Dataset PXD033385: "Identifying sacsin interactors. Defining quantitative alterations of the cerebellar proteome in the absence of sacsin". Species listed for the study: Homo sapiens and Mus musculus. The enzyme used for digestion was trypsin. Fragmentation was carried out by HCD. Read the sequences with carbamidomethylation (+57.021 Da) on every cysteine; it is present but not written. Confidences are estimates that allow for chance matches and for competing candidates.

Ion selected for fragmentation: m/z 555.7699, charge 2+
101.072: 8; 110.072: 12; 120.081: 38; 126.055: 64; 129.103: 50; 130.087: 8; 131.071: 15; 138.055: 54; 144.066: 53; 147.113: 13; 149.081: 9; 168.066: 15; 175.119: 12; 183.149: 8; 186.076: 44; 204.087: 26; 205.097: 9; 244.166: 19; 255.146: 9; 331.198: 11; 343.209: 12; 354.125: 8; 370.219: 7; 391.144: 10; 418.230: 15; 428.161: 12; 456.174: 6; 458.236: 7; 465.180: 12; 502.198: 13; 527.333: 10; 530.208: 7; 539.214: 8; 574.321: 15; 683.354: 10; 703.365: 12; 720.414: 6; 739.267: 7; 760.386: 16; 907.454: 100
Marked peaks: y1 +K = 147.113 | y2 +P = 244.166 | y3 +S = 331.198 | y4 +S = 418.230 | y6 +GV = 574.321 | y7 +E = 703.365 | y8 +G = 760.386 | b2 +FG = 205.097 | y1-H2O = 129.103 | y1-NH3 = 130.087 | ox HexNAc fragment = 138.055 | ox HexNAc fragment = 144.066 | ox HexNAc-2H2O = 168.066 | ox HexNAc-H2O = 186.076 | ox HexNAc = 204.087 | Y0 = 907.454 | F immonium = 120.081
Peptide matches:
- FGEGVSSPK plus O-linked sugar of composition HexNAc1 (+203.079 Da), site not determined [high]